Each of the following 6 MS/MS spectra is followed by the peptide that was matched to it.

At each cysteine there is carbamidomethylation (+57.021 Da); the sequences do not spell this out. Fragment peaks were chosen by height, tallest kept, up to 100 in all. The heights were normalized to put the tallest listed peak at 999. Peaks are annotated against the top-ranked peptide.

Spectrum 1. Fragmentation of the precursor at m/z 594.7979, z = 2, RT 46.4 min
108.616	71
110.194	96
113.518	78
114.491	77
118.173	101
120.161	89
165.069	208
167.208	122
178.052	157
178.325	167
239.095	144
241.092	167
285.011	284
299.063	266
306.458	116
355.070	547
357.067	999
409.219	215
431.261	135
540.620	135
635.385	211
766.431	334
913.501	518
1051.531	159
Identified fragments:
409.219 → y3 +FSR
635.385 → y5 +LL
766.431 → y6 +M
913.501 → y7 +F
Best hit: M[Oxidation]QFMLLFSR, confident, 99%

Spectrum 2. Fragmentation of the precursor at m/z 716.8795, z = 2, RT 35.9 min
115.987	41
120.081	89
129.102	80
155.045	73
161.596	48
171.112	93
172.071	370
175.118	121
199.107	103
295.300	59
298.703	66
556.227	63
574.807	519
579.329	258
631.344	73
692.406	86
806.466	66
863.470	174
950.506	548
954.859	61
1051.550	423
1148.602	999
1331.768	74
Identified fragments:
175.118 → y1 +R
579.329 → y5
692.406 → y6 +I
863.470 → y8 +GN
950.506 → y9 +S
1051.550 → y10 +T
1148.602 → y11 +P
574.807 → y11²⁺
631.344 → y12²⁺ +L
172.071 → b2 +GN
155.045 → b2-NH3
171.112 → internal PT-CO
199.107 → internal PT
120.081 → imm F
Best hit: GNLPTSGNISGFIR, confident, 99%

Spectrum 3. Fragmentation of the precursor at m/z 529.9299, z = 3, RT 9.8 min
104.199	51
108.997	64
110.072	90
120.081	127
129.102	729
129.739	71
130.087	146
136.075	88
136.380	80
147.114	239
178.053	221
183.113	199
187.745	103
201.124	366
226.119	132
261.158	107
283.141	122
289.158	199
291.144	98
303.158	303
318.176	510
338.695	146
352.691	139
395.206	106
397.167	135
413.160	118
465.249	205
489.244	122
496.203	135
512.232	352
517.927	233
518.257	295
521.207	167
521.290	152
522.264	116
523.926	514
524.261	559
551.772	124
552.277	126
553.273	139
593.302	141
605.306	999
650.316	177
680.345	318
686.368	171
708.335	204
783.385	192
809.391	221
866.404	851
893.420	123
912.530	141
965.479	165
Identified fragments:
147.114 → y1 +K
261.158 → y2 +N
318.176 → y3 +G
465.249 → y4 +F
593.302 → y5 +Q
708.335 → y6 +D
809.391 → y7 +T
866.404 → y8 +G
965.479 → y9 +V
551.772 → y10²⁺ +H
680.345 → y12²⁺ +KE
129.102 → y1-H2O
130.087 → y1-NH3
605.306 → b5-H2O
303.158 → b5-H2O²⁺
352.691 → b6-H2O²⁺
489.244 → b9-H2O²⁺
553.273 → b10-H2O²⁺
201.124 → a2
523.926 → precursor-H2O³⁺
524.261 → precursor-NH3³⁺
395.206 → internal KEH
110.072 → imm H
120.081 → imm F
552.277 → y10²⁺ isotope
Best hit: EVKEHVGTDQFGNK, confident, 99%

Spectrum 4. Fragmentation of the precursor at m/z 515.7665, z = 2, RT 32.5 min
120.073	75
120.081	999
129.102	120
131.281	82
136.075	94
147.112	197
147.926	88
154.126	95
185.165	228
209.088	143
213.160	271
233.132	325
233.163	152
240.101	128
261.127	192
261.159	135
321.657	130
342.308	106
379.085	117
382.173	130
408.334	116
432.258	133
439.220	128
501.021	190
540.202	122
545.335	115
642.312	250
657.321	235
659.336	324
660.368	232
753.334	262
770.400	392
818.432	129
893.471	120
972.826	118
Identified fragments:
147.112 → y1 +K
439.220 → y3 +YE
657.321 → y5 +AF
770.400 → y6 +L
261.127 → b2 +M[Oxidation]L
129.102 → y1-H2O
233.132 → a2
382.173 → internal AFY
120.081 → imm F
136.075 → imm Y
Best hit: M[Oxidation]LLAFYEK, fairly confident, 95%

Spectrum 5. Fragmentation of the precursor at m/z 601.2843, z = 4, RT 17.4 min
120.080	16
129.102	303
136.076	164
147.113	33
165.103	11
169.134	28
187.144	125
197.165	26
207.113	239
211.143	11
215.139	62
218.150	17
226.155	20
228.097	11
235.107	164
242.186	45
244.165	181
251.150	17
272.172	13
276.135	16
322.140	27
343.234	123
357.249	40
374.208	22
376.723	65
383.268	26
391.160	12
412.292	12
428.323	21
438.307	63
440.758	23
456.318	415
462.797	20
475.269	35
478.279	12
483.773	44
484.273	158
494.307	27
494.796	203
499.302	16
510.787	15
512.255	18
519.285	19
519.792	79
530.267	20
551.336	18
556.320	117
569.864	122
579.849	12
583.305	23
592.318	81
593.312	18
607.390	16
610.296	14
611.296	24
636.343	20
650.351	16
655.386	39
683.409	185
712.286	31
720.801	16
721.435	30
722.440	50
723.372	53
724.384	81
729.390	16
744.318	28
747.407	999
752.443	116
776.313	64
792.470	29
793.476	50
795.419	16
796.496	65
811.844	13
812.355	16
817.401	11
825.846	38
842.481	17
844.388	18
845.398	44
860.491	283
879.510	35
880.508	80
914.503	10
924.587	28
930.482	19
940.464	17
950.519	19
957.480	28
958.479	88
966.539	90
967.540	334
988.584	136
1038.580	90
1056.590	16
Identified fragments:
272.172 → y2 +PR
499.302 → y4 +NI
556.320 → y5 +G
655.386 → y6 +V
752.443 → y7 +P
376.723 → y7²⁺
276.135 → b2 +FQ
712.286 → b11²⁺
776.313 → b12²⁺ +Q
825.846 → b13²⁺ +V
120.080 → imm F
Best hit: FQEM[Oxidation]KM[Oxidation]QEHSDQVPVGNIPR, fairly confident, 90%

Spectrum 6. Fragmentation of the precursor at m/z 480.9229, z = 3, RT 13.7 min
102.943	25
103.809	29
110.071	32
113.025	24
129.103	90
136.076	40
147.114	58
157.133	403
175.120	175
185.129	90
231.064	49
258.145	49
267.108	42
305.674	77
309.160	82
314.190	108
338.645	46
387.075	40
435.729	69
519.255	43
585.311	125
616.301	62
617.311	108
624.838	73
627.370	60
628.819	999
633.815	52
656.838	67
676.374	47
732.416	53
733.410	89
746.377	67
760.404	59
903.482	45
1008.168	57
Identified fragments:
175.120 → y1 +R
627.370 → y5
314.190 → y5²⁺
435.729 → y7²⁺ +QD
585.311 → y10²⁺ +GLE
628.819 → y11²⁺ +S
185.129 → b2 +AI
633.815 → b12²⁺
305.674 → y5-NH3²⁺
157.133 → a2
258.145 → internal ISG
Best hit: AISGLEQDQPARR, fairly confident, 90%

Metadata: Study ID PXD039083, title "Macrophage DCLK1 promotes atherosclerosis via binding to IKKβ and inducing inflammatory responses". Sample from Homo sapiens. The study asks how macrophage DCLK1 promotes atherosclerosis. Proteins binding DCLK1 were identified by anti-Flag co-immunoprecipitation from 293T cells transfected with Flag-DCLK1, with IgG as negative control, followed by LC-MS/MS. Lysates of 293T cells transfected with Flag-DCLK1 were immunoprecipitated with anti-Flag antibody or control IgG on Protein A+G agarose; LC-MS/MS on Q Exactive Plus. The sample: strain: HEK293T; material: cell lysate immunoprecipitate; genotype: Flag-DCLK1 overexpression; extract: co-immunoprecipitation. The peptides result from digestion with trypsin. Instrument: Q Exactive Plus (fragmentation by HCD).